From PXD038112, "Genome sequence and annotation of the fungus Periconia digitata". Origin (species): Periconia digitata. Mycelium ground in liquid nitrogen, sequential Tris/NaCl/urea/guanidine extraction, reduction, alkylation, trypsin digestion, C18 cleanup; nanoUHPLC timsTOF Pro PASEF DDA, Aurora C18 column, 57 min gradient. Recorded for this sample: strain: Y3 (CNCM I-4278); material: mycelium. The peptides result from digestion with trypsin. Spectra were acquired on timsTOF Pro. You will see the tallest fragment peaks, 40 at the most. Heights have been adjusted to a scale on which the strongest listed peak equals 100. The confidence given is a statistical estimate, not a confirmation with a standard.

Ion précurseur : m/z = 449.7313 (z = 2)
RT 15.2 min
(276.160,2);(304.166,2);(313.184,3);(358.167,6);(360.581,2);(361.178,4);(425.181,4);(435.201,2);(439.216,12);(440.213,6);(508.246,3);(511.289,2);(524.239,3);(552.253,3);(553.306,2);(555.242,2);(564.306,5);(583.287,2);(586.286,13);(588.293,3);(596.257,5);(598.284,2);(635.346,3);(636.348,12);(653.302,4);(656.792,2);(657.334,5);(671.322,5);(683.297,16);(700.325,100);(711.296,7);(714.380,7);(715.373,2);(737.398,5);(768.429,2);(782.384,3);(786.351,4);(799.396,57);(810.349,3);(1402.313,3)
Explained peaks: 439.216 y3 +YEK; 586.286 y4 +F; 700.325 y5 +N; 799.396 y6 +V; 313.184 b3 +VVN; 683.297 y5-NH3; 425.181 NFY internal
Proposed peptide: VVNFYEK (0.99)
Explained intensity: 63%
Bonds covered: 4 of 6
Taxon: Periconia digitata